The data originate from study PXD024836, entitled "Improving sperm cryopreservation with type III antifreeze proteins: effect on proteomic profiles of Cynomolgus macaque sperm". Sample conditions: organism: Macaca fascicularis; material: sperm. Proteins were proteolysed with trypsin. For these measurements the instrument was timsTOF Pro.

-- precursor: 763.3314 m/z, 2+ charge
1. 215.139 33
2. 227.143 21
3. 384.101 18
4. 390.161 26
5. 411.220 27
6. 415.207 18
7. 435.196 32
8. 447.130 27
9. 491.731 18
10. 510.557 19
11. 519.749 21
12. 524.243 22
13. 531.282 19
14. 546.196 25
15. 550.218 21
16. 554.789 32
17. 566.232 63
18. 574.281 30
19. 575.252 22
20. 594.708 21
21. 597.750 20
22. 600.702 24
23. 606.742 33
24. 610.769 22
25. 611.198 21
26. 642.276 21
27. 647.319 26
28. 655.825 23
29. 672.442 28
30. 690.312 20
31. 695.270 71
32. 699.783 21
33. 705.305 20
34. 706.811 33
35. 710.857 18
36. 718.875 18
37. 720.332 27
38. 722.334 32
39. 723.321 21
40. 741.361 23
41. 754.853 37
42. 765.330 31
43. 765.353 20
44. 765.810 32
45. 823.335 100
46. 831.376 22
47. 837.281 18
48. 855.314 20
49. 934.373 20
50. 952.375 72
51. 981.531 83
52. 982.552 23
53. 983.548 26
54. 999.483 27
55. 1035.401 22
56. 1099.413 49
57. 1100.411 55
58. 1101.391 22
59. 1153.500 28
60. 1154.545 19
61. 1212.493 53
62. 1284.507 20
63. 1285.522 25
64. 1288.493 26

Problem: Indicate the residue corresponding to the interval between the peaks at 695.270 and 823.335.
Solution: Peak-to-peak difference 128.065; matches glutamine (Q), residue mass 128.059.

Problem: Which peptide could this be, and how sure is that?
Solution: ELALM(ox)EQEMMER
Est. probability: 99%
Could also be: none close

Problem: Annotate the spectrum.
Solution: 215.139: a_2, 435.196: y_3, 550.218: y_8++, 566.232: y_4, 574.281: b_5, 597.750: y_9-H2O++, 606.742: y_9++, 642.276: y_10++, 690.312: y_11-NH3++, 695.270: y_5, 823.335: y_6, 831.376: b_7, 934.373: y_7-H2O, 952.375: y_7, 1099.413: y_8, 1100.411: y_8 13C, 1212.493: y_9

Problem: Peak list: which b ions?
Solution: b5 and b7.